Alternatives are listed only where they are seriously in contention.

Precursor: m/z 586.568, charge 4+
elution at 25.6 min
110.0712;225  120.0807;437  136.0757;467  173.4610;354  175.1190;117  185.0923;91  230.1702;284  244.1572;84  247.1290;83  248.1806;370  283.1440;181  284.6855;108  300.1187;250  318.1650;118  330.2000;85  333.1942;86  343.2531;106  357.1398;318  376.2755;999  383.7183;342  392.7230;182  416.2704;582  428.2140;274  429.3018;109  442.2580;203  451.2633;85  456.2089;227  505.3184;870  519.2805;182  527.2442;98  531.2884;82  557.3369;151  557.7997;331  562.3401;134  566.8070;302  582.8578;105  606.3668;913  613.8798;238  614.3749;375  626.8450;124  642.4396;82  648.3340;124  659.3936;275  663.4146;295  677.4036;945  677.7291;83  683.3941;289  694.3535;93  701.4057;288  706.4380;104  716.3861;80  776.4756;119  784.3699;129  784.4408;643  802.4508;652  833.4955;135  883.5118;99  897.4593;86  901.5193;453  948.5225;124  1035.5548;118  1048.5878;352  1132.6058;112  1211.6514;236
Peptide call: (+229.16)-SVPTSTVFYPSDGVATEK(+229.16)
Assignment confidence: 0.99
Molecular formula: C100[13C]8H169N21[15N]2O34; Cleavages seen: 15 of 17; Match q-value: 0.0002; Protein: Transketolase (TKT, P29401); Position in protein: 439-456; Species: Homo sapiens; Measured neutral mass: 2342.243 Da; Order taken from the database: S1-V2, P3-T4
Fragment assignments: 376.2755 = y1, 505.3184 = y2, 606.3668 = y3, 677.4036 = y4, 776.4756 = y5, 833.4955 = y6, 948.5225 = y7, 1035.5548 = y8, 1132.6058 = y9, 566.8070 = y9^2+, 648.3340 = y10^2+, 416.2704 = b2, 614.3749 = b4, 701.4057 = b5, 802.4508 = b6, 901.5193 = b7, 1048.5878 = b8, 1211.6514 = b9, 244.1572 = y2-H2O^2+, 659.3936 = y4-H2O, 330.2000 = y4-H2O^2+, 557.7997 = y9-H2O^2+, 683.3941 = b5-H2O, 784.4408 = b6-H2O, 883.5118 = b7-H2O, 185.0923 = internal PS, 300.1187 = internal PSD, 357.1398 = internal PSDG, 456.2089 = internal PSDGV, 527.2442 = internal PSDGVA, 120.0807 = Imm-F, 136.0757 = Imm-Y, 230.1702 = whole tag

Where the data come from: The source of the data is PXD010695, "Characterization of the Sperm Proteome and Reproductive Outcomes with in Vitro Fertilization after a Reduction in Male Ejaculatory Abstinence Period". The sample under study is from Homo sapiens. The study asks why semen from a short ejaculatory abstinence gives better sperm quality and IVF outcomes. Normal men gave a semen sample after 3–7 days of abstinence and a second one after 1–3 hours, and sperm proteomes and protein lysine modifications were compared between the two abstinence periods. Recorded for this sample: material: sperm from semen; clinical group: normal. Enzyme: trypsin. Acquisition details: instrument Orbitrap Fusion, fragmentation HCD.